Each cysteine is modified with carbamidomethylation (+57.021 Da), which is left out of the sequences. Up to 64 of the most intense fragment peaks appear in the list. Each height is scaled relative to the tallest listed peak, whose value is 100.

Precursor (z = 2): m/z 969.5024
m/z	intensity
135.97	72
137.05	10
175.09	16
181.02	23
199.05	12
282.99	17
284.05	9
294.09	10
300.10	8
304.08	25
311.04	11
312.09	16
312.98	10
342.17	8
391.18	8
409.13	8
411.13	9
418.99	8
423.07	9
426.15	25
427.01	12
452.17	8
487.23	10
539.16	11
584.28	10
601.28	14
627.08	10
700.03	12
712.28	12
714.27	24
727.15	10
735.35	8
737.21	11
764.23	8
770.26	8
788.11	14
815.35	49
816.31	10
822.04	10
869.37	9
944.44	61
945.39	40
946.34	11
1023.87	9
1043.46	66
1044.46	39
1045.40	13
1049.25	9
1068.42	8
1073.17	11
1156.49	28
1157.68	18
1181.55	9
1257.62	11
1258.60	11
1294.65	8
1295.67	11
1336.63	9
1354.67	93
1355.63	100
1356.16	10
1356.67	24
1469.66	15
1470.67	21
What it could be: {"GTYFDPTLVETLNNVVR": "99%"}
Modified residues: none
Theoretical neutral mass: 1936.9894 Da
Mass error: +0.4 ppm
Intensity explained: 53%
Bonds covered: 11 of 16
Assignments:
| m/z | ion |
|---|---|
| 175.09 | y(1)+ +R |
| 487.23 | y(4)+ +NVV |
| 601.28 | y(5)+ +N |
| 714.27 | y(6)+ +L |
| 815.35 | y(7)+ +T |
| 944.44 | y(8)+ +E |
| 1043.46 | y(9)+ +V |
| 1156.49 | y(10)+ +L |
| 1257.62 | y(11)+ +T |
| 1354.67 | y(12)+ +P |
| 1469.66 | y(13)+ +D |
| 735.35 | y(13)++ |
| 1336.63 | y(12)-H2O+ |
| 304.08 | b(3)-H2O+ |
| 452.17 | b(4)-NH3+ |
| 764.23 | b(7)-H2O+ |
| 294.09 | a(3)+ |
| 584.28 | y(5)-NH3+ or b(5)+ |
| 135.97 | imm(Y) |
| 816.31 | y(7)+ iso1 |
| 945.39 | y(8)+ iso1 |
| 1044.46 | y(9)+ iso1 |
| 1157.68 | y(10)+ iso1 |

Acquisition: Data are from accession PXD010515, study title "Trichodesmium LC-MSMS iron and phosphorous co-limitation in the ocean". The analysed material came from Trichodesmium erythraeum IMS101. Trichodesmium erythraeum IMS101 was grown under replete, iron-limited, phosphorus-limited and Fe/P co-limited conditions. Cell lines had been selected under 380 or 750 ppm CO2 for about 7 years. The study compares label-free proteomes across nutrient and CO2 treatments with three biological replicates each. Sample details: strain: IMS101. Proteins were digested with trypsin. Spectrometer: Orbitrap Fusion. Fragment m/z values are accurate only to about 0.5.